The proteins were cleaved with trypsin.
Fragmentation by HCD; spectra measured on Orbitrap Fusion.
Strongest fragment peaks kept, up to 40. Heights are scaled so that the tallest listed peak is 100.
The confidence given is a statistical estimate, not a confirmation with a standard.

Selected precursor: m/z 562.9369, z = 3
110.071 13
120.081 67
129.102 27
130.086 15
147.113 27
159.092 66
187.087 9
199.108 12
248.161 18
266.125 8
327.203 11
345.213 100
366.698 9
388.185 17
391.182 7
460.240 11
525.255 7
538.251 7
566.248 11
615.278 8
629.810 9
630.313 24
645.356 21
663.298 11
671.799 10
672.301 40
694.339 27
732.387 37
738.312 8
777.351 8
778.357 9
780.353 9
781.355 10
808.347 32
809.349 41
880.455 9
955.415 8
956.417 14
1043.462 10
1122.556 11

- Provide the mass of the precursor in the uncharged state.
  Applying (m/z − 1.00728) × 3 yields 1685.789 Da.

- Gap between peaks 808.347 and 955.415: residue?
  Observed 147.068, residue mass 147.068, matched to phenylalanine (F).

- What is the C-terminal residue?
  Lysine, K.

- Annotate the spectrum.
  147.113: y1 +K, 248.161: y2 +T, 345.213: y3 +P, 460.240: y4 +D, 645.356: y6 +GK, 732.387: y7 +S, 366.698: y7²⁺, 629.810: y13²⁺, 566.248: b6, 808.347: b10, 955.415: b11 +F, 671.799: b15²⁺, 129.102: y1-H2O, 130.086: y1-NH3, 327.203: y3-H2O, 538.251: a6, 780.353: a10, 199.108: internal PT, 266.125: internal GAH, 388.185: internal SGKD, 110.071: immonium H, 120.081: immonium F, 159.092: immonium W

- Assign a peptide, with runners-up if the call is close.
  GGWGAHGGGAFSGKDPTK - confident, 99%

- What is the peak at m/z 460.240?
  It is y4 at m/z 460.240: the last 4 residues (DPTK), charge 1+.

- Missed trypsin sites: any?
  1 (after K14).